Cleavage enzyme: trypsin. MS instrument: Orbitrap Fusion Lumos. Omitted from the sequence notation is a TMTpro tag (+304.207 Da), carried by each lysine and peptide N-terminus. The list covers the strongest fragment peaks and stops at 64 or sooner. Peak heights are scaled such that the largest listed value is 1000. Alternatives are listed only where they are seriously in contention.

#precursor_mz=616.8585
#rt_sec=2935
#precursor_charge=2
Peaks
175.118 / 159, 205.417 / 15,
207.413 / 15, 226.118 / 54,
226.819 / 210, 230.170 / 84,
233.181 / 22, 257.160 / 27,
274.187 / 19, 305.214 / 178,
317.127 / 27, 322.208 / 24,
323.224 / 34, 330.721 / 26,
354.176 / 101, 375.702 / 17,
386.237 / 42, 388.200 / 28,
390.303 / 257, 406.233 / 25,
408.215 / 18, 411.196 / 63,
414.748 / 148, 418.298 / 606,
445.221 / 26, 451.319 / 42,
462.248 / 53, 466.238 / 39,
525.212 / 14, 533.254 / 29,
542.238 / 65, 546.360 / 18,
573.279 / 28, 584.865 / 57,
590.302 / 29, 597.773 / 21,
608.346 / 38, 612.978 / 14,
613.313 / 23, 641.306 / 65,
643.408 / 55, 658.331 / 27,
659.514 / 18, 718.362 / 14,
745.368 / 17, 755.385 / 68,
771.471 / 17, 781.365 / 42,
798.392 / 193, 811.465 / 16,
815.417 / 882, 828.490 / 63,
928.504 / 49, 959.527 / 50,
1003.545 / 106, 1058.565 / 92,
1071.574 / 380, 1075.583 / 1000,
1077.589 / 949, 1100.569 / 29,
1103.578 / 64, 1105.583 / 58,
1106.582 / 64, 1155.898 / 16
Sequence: IPQQGMVR [very high, 99%]
Modified residues: only the fixed ones; Matched intensity: 44%; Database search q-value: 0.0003; Precursor neutral mass: 1231.702 Da
Fragment ions:
y1: 175.118
y2-NH3: 257.160
y2: 274.187
intact tag: 305.214
internal-QGM: 317.127
internal-PQQ: 354.176
y3-NH3: 388.200
a1: 390.303
y7 2+: 408.215
internal-PQQG: 411.196
b1: 418.298
y4-NH3: 445.221
y4: 462.248
internal-PQQGM: 542.238
y5-NH3: 573.279
y5: 590.302
parent-NH3 2+: 608.346
internal-PQQGMV: 641.306
b3: 643.408
y6: 718.362
b4: 771.471
y7-NH3: 798.392
b5-NH3: 811.465
y7: 815.417
b5: 828.490
b6: 959.527